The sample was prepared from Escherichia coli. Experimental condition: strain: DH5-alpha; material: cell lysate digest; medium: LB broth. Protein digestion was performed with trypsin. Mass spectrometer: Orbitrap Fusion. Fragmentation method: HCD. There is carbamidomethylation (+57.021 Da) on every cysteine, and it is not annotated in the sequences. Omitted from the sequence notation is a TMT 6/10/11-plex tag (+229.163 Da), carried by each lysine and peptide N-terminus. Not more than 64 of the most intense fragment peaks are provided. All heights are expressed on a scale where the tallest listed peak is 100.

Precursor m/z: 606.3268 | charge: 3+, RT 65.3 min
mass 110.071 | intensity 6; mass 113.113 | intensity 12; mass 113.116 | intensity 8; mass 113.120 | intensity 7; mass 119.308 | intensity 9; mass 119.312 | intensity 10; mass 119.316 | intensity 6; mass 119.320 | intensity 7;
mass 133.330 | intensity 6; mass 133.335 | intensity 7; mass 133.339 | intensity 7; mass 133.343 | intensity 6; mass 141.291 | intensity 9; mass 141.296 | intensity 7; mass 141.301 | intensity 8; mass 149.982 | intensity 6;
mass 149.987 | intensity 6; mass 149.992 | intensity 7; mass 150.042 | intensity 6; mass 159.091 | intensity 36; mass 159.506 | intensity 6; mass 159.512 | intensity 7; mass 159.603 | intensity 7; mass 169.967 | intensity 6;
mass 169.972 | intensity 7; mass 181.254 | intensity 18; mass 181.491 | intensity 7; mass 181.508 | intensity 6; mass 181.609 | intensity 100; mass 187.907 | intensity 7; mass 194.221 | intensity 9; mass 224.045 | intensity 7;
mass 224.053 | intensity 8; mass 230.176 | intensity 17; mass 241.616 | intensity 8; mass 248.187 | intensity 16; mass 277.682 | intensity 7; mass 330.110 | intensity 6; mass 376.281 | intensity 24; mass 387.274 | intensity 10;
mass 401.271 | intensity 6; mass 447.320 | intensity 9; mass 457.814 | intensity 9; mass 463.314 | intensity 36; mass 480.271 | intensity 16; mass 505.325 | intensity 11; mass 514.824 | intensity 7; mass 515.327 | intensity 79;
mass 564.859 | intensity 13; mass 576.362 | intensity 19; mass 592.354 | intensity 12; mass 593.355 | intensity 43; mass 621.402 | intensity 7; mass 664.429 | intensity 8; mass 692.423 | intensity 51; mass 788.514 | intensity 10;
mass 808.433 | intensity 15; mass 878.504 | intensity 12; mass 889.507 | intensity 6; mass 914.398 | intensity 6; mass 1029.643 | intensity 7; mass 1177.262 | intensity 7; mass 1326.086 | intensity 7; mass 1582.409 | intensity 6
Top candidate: SYIVWMDTESK (0.99)
Modified residues: only the fixed ones
Formula: C77[13C]8H131N15[15N]2O24S
Monoisotopic mass: 1815.9483 Da
Matched intensity: 29%
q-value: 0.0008
Protein: Sigma-E factor regulatory protein RseB (rseB, P0AFY0)
Taxon: Escherichia coli
Precursor neutral mass: 1815.959 Da
Cleavage: one end was not made by the enzyme
Order not fixed by the main ion series: S1-Y2, D7-T8
Peak labels: y1 at 376.281; y2 at 463.314; y3 at 592.354; y5 at 808.433; b2 at 480.271; b3 at 593.355; b4 at 692.423; b5 at 878.504; a4 at 664.429; immonium W at 159.091